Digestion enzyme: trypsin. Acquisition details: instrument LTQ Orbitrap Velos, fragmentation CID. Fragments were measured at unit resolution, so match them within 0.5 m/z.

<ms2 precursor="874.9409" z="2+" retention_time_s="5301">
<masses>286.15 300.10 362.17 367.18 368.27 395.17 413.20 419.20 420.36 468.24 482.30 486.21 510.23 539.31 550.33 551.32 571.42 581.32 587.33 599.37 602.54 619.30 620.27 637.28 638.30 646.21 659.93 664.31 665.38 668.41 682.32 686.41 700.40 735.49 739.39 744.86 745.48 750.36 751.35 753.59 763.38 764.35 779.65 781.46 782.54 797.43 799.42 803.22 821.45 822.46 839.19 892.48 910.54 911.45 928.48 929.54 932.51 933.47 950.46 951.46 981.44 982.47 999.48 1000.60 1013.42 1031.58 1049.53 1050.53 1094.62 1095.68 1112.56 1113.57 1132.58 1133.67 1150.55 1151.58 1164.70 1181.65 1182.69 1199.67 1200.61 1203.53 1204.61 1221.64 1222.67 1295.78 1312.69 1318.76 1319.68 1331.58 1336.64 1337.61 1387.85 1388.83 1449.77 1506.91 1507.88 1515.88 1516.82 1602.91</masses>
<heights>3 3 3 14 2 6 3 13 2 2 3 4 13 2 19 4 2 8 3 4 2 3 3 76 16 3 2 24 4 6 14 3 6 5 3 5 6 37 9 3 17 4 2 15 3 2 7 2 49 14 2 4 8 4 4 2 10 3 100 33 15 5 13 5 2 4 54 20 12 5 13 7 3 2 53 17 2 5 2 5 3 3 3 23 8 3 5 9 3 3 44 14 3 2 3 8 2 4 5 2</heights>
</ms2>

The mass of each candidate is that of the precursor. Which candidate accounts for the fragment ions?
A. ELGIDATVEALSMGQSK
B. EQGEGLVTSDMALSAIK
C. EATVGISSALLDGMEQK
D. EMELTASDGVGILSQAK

The answer is A.

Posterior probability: 99%
Interpreted peaks:
300.10: b3
362.17: y3
395.17: b4-18
413.20: b4
419.20: y4
420.36: y4 isotope
510.23: b5-18
550.33: y5
551.32: y5 isotope
581.32: b6-18
599.37: b6
619.30: y6-18
637.28: y6
638.30: y6 isotope
682.32: b7-18
700.40: b7
750.36: y7
751.35: y7 isotope
781.46: b8-18
782.54: b8-18 isotope
799.42: b8
821.45: y8
822.46: y8 isotope
910.54: b9-18
911.45: b9-18 isotope
928.48: b9
929.54: b9 isotope
932.51: y9-18
950.46: y9
951.46: y9 isotope
981.44: b10-18
982.47: b10-18 isotope
999.48: b10
1000.60: b10 isotope
1031.58: y10-18
1049.53: y10
1050.53: y10 isotope
1094.62: b11-18
1095.68: b11-18 isotope
1112.56: b11
1113.57: b11 isotope
1132.58: y11-18
1133.67: y11-18 isotope
1150.55: y11
1151.58: y11 isotope
1181.65: b12-18
1182.69: b12-18 isotope
1199.67: b12
1200.61: b12 isotope
1203.53: y12-18
1221.64: y12
1222.67: y12 isotope
1312.69: b13-18
1336.64: y13
1337.61: y13 isotope
1449.77: y14